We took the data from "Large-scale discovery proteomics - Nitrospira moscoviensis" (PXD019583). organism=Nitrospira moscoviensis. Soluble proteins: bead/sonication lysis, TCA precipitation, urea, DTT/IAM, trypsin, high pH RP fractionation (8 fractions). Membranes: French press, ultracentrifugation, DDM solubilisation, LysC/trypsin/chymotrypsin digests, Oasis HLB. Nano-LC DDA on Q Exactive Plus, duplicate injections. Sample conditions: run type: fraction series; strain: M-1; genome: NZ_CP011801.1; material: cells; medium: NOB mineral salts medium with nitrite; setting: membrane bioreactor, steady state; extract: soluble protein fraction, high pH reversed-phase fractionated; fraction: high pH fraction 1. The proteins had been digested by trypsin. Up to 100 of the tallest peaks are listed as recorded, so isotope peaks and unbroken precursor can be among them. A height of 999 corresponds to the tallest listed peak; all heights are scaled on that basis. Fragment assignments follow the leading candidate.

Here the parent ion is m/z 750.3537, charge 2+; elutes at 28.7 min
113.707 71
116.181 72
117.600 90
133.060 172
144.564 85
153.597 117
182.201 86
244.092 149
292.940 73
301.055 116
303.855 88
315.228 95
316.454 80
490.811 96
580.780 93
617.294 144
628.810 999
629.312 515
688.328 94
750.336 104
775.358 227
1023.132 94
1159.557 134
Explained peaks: 617.294 = y5; 688.328 = y6; 775.358 = y7; 1159.557 = y11; 628.810 = y12^2; 244.092 = b2; 629.312 = y12^2 iso1
Leading candidate: DQPPSSLSAGEQQR
Confidence: highly likely, 90%
Mods: none
Calculated mass: 1498.7012 Da
Matched intensity: 60%
Cleavages seen: 5 of 13
Species: Nitrospira moscoviensis
Observed mass: 1498.693 Da
Order not shown by the fragments: D1-Q2, P4-L7, G10-R14